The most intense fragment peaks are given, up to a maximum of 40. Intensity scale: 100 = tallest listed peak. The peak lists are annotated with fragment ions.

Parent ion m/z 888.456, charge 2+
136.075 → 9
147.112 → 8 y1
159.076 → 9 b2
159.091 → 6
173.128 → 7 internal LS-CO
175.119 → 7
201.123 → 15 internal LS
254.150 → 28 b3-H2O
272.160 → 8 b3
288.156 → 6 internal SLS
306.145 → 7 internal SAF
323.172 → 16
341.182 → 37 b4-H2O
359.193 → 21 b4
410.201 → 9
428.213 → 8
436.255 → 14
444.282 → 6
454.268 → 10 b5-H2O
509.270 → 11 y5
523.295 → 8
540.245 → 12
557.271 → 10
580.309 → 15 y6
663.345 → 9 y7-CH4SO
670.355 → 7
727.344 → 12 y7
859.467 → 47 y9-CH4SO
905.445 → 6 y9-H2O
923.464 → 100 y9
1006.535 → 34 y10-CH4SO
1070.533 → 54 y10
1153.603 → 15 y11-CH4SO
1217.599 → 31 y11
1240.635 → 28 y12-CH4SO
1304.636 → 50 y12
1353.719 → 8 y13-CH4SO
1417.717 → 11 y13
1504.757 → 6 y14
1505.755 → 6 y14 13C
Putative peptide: GTLSLSFFPVM[Oxidation]AGSAFK, 99%
Chemical formula: C83H126N18O23S
Calculated mass: 1774.8964 Da
Cleavages seen: 11 of 16
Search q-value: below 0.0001
Protein match: Elongation factor G (fusA, A1B023)
Taxon: Paracoccus denitrificans
Measured neutral mass: 1774.897 Da
Order not fixed by the main ion series: G1-T2, P9-V10, G13-F16

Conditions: The sample derives from Paracoccus denitrificans SD1. Conditions of this sample: material: cells. The digesting enzyme was trypsin. Instrument: Orbitrap Exploris 480, HCD.